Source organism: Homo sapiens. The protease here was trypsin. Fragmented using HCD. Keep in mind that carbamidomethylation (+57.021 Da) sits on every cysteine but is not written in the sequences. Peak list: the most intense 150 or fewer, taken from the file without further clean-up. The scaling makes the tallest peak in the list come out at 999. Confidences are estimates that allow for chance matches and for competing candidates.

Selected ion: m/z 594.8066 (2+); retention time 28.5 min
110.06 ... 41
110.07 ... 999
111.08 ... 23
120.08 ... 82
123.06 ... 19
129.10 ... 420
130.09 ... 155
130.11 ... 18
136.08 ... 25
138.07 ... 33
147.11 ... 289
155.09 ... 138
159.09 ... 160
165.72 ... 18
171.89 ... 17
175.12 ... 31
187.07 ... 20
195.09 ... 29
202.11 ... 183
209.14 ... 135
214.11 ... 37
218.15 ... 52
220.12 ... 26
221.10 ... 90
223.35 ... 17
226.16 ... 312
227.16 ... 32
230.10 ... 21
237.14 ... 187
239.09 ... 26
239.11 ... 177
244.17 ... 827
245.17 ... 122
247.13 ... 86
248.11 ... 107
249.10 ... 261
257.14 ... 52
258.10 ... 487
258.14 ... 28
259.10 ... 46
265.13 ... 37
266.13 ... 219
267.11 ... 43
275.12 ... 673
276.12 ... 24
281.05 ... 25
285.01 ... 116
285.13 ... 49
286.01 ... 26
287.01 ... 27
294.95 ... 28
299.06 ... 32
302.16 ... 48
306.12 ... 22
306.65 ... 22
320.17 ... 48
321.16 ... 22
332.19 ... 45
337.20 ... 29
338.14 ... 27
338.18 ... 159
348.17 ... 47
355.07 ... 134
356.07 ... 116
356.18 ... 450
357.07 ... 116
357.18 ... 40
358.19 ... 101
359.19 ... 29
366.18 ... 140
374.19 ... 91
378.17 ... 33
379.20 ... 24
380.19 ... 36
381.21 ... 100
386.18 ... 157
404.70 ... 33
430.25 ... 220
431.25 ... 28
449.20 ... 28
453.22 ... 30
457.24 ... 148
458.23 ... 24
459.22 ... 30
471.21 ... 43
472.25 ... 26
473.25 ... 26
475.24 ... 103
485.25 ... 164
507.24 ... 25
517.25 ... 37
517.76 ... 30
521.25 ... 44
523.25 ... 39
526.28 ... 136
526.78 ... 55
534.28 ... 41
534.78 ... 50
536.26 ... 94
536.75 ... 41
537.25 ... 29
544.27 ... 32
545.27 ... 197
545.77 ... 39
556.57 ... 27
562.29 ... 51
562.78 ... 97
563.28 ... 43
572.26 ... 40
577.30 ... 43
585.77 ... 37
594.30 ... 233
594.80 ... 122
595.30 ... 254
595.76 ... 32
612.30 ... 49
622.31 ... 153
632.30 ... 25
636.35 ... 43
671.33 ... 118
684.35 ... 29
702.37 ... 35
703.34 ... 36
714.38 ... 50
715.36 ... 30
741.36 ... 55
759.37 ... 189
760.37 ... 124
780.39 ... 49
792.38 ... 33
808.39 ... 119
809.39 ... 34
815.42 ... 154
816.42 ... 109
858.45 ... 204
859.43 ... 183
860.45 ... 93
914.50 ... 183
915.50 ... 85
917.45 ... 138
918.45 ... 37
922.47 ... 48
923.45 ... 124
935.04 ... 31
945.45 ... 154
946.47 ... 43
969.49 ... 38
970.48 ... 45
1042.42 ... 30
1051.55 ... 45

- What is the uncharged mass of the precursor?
  Take the m/z, subtract 1.00728, multiply what remains by 2, and you get 1187.599 Da.

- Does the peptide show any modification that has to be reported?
  No modifications to list.

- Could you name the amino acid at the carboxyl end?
  Lysine (K).

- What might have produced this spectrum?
  HHVTHFWPK
Confidence: firm

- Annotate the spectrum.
  110.07 -> H immonium, 111.08 -> H immonium isotope, 120.08 -> F immonium, 129.10 -> y1-H2O, 130.09 -> y1-NH3, 130.11 -> y1-H2O isotope, 147.11 -> y1, 159.09 -> W immonium, 209.14 -> int(HV-CO), 221.10 -> int(TH-H2O), 226.16 -> y2-H2O, 227.16 -> y2-H2O isotope, 237.14 -> int(HV), 239.11 -> int(TH), 244.17 -> y2, 245.17 -> y2 isotope, 247.13 -> a2, 257.14 -> int(HF-CO), 275.12 -> b2, 285.13 -> int(HF), 306.65 -> b5(2+), 320.17 -> int(HVT-H2O), 338.18 -> int(HVT), 356.18 -> b3-H2O, 357.18 -> b3-H2O isotope, 374.19 -> b3, 380.19 -> b6(2+), 386.18 -> int(THF), 430.25 -> y3, 431.25 -> y3 isotope, 457.24 -> b4-H2O, 471.21 -> int(HFW), 475.24 -> b4, 485.25 -> int(VTHF), 517.76 -> y8-NH3(2+), 526.28 -> y8(2+), 526.78 -> y8(2+) isotope, 572.26 -> int(THFW), 612.30 -> b5, 714.38 -> y5, 741.36 -> b6-H2O, 759.37 -> b6, 760.37 -> b6 isotope, 815.42 -> y6, 816.42 -> y6 isotope, 914.50 -> y7, 915.50 -> y7 isotope, 917.45 -> a7, 918.45 -> a7 isotope, 945.45 -> b7, 1051.55 -> y8

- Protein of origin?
  Thyroid hormone receptor beta (THRB, P10828), residues 412 to 420.

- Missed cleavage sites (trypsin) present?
  Missed sites: 0.

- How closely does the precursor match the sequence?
  Calculation gives m/z 594.8067, hence an error of -0.2 ppm.

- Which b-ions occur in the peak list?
  b2, b3, b4, b5, b6 and b7.